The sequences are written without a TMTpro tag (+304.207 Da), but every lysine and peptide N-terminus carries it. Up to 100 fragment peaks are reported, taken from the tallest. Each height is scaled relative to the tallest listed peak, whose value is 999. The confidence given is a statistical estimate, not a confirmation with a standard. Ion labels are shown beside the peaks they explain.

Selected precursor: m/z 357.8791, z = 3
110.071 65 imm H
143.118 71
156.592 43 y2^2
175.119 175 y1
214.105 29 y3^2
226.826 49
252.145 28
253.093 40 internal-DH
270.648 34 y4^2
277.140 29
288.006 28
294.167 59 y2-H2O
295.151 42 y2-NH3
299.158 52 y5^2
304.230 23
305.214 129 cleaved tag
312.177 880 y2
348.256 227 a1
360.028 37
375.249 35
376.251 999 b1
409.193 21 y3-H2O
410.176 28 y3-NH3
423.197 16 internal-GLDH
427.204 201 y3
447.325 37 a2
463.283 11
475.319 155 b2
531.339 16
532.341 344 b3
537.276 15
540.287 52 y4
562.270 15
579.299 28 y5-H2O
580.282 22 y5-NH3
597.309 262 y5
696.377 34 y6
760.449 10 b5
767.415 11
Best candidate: AVGLDHR
Confidence: very strong, 99%
Close rivals: none
Modifications: only the fixed ones | Elemental formula: C40[13C]7H79N13[15N]2O13 | Monoisotopic mass: 1070.6157 Da | Matched intensity: 92% | Cleavages seen: 6 of 6 | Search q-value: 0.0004

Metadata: The digesting enzyme was trypsin. Acquisition was done on Orbitrap Fusion Lumos.